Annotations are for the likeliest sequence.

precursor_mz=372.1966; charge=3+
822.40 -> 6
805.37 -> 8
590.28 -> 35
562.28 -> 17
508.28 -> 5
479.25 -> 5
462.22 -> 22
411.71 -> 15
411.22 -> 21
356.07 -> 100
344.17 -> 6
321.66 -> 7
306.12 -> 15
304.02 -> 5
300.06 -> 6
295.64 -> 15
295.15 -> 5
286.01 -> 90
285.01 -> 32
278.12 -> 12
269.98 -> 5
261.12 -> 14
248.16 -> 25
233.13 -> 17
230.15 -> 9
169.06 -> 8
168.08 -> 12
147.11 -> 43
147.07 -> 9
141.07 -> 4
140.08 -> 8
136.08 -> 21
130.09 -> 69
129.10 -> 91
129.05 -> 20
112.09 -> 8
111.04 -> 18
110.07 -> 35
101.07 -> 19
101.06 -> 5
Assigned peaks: y1 +K at 147.11, y2 +T at 248.16, y4 +PY at 508.28, b4 at 479.25, y1-H2O at 129.10, y1-NH3 at 130.09, y2-H2O at 230.15, b2-H2O at 168.08, b2-NH3 at 169.06, b3-NH3 at 306.12, b4-NH3 at 462.22, b5-NH3 at 590.28, b5-NH3²⁺ at 295.64, b6-NH3²⁺ at 344.17, a1 at 101.07, a3 at 295.15, int. PY-CO at 233.13, int. PY at 261.12, Imm-H at 110.07, Imm-R-NH3 at 112.09, Imm-Y at 136.08
Peptide: QGHRQPYTK - 99%
Monoisotopic mass: 1113.5679 Da
Intensity explained: 55%
Backbone bonds with an ion: 4 of 8
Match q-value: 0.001
From protein: Large ribosomal subunit protein bL21 (rplU, P26908)
Protein positions: 86-94
Organism: Bacillus subtilis
Precursor neutral mass: 1113.568 Da
Order not fixed by the main ion series: Q1-R4, P6-Y7

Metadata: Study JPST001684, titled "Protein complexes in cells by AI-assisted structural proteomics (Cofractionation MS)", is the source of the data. Derived from Bacillus subtilis subsp. subtilis str. 168. Proteins were subjected to digestion with trypsin. Mass spectrometer used: Q Exactive.